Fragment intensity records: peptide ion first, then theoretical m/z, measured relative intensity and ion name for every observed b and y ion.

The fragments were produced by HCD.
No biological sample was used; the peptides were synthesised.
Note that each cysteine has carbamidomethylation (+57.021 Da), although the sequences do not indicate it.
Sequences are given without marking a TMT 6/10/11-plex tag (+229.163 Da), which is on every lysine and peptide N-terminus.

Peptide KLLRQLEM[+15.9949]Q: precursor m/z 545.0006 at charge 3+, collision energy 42
<peaks>
147.076 89 [y1]
294.112 11 [y2]
294.218 39 [b1++]
350.760 37 [b2++]
407.302 50 [b3++]
485.352 72 [b4++]
549.382 33 [b5++]
587.428 9 [b1]
605.924 30 [b6++]
670.445 100 [b7++]
700.512 7 [b2]
813.596 7 [b3]
</peaks>

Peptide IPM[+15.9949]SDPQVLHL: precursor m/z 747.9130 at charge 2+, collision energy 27
<peaks>
269.161 100 [y2]
343.254 65 [b1]
382.245 28 [y3]
481.313 6 [y4]
576.790 6 [y10++]
587.342 2 [b3]
674.374 3 [b4]
682.366 57 [b10++]
706.425 83 [y6]
789.401 91 [b5]
908.484 1 [y8]
1014.513 9 [b7]
1113.581 18 [b8]
1152.572 20 [y10]
1226.665 36 [b9]
</peaks>

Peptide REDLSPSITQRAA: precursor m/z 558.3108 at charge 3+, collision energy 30
<peaks>
161.092 2 [y2]
258.161 3 [b2++]
315.674 100 [b3++]
317.193 1 [y3]
372.216 10 [b4++]
415.732 31 [b5++]
422.238 20 [y8++]
445.252 4 [y4]
464.258 2 [b6++]
465.754 1 [y9++]
507.775 10 [b7++]
546.299 18 [y5]
564.317 11 [b8++]
614.840 5 [b9++]
630.341 2 [b3]
659.383 6 [y6]
678.870 2 [b10++]
746.416 9 [y7]
830.457 5 [b5]
843.468 15 [y8]
930.500 4 [y9]
1014.542 1 [b7]
1043.584 14 [y10]
</peaks>

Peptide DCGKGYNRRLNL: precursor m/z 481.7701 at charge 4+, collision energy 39
<peaks>
132.102 19 [y1]
246.145 6 [y2]
336.219 3 [y5++]
345.197 58 [b1]
460.257 65 [b4++]
470.584 16 [b8+++]
473.951 6 [y10+++]
488.768 100 [b5++]
503.283 6 [y8++]
505.228 13 [b2]
515.330 6 [y4]
522.617 16 [b9+++]
527.294 35 [y11+++]
560.312 10 [b10+++]
562.249 6 [b3]
570.300 13 [b6++]
627.321 6 [b7++]
705.372 3 [b8++]
</peaks>

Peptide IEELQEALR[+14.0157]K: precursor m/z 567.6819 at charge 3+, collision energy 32
<peaks>
343.254 25 [b1]
365.760 100 [y4++]
376.276 58 [y1]
430.282 4 [y5++]
472.297 15 [b2]
550.853 47 [y7++]
601.339 49 [b3]
615.374 34 [y8++]
663.385 11 [b9++]
679.896 57 [y9++]
714.424 33 [b4]
842.482 20 [b5]
971.525 24 [b6]
1042.562 11 [b7]
</peaks>